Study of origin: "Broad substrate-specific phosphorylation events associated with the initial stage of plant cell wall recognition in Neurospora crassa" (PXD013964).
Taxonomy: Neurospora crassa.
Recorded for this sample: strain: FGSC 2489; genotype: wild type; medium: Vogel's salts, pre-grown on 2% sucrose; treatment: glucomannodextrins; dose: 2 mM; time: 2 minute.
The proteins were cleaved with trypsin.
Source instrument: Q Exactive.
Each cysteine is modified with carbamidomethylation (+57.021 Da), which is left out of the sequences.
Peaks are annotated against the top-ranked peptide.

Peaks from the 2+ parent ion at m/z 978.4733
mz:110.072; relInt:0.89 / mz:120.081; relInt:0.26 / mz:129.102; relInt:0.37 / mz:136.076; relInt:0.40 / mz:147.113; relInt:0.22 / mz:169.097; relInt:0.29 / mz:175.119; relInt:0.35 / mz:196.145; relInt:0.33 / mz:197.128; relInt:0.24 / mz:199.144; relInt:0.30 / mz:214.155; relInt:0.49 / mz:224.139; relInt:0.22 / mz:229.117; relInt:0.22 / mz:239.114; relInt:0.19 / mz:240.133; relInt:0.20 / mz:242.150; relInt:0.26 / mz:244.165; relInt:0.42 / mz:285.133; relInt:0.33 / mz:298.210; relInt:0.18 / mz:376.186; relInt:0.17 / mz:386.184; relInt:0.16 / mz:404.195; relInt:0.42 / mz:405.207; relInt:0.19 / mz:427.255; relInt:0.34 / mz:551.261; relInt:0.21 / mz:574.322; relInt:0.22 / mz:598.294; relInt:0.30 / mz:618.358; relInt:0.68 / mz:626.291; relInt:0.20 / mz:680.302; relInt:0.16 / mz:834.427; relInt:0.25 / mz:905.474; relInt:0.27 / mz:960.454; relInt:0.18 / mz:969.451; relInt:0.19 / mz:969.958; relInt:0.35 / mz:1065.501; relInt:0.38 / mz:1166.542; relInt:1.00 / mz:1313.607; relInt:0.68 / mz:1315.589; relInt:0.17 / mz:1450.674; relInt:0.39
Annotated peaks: 175.119 is y1+, 618.358 is y5+, 834.427 is y7+, 905.474 is y8+, 1065.501 is y9+, 1166.542 is y10+, 1313.607 is y11+, 1450.674 is y12+, 242.150 is b2+, 405.207 is b3+, 224.139 is b2-H2O+, 626.291 is b5-NH3+, 214.155 is a2+, 969.451 is prec-H2O++, 969.958 is prec-NH3++, 239.114 is internal TH, 285.133 is internal HF, 386.184 is internal THF, 110.072 is imm. H, 120.081 is imm. F, 136.076 is imm. Y
First choice: QIYTHFTCATDTTQIR (prob. 0.99)
PTMs: only the fixed ones
Molecular formula: C84H130N24O28S
Calculated mass: 1954.9207 Da
Mass error: +5.8 ppm
Matched intensity: 62%
Cleavages seen: 10 of 15
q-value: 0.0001